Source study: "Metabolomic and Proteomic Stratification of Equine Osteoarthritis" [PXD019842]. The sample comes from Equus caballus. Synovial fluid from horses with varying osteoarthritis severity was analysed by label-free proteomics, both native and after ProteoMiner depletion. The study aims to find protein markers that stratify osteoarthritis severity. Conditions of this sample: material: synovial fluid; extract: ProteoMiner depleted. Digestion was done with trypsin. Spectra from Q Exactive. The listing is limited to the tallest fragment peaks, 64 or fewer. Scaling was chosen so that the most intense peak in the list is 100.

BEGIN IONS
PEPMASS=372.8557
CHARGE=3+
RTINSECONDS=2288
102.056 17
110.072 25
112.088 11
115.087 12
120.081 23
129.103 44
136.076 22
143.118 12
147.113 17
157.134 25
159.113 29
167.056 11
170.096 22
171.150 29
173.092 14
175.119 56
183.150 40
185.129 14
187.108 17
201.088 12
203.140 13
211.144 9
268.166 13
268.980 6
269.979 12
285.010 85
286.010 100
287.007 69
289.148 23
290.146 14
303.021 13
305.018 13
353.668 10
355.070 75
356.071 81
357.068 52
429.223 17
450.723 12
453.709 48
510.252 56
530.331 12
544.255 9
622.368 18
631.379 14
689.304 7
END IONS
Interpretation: PLAEEMRDR (secure)
Mods: none; Formula: C45H77N15O16S; Intensity explained: 25%; Bonds covered: 6 of 8; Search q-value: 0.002; Specificity: one end was not made by the enzyme
Explained peaks: 175.119 y(1); 290.146 y(2); 289.148 y(4)++; 353.668 y(5)++; 453.709 y(7)++; 510.252 y(8)++; 211.144 b(2); 429.223 y(3)-NH3; 689.304 y(5)-NH3; 183.150 a(2); 102.056 immonium E; 112.088 immonium R-NH3